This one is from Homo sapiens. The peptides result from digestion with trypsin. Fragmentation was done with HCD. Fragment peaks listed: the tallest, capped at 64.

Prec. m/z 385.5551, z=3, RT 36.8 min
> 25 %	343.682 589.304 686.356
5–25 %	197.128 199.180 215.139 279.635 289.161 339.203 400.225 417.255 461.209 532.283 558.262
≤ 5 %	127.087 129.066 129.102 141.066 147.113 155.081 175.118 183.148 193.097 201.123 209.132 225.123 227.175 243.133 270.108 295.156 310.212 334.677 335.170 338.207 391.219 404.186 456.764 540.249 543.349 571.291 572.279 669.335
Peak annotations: {"127.087": "internal-PG-CO", "129.102": "y1-H2O", "147.113": "y1", "155.081": "internal-PG", "199.180": "internal-LL-CO", "209.132": "y3(2+)", "215.139": "a2", "225.123": "b2-H2O", "227.175": "internal-LL", "243.133": "b2", "270.108": "internal-PGN[+0.9840]", "295.156": "y5(2+)", "335.170": "y6-NH3(2+)", "338.207": "b3-H2O", "343.682": "y6(2+)", "400.225": "y7(2+)", "417.255": "y3", "456.764": "y8(2+)", "532.283": "y4", "540.249": "internal-PGN[+0.9840]NR", "572.279": "y5-NH3", "589.304": "y5", "669.335": "y6-NH3", "686.356": "y6"}
Peptide: ELLLPGN[+0.9840]NRK (confidence 0.99)
Modified residues: deamidation on N7 | Monoisotopic mass: 1153.6455 Da | Precursor mass error: -1.8 ppm | Backbone bonds with an ion: 7 of 9 | Source protein: Intercellular adhesion molecule 1 (ICAM1, P05362) | Organism: Homo sapiens | Neutral mass: 1153.643 Da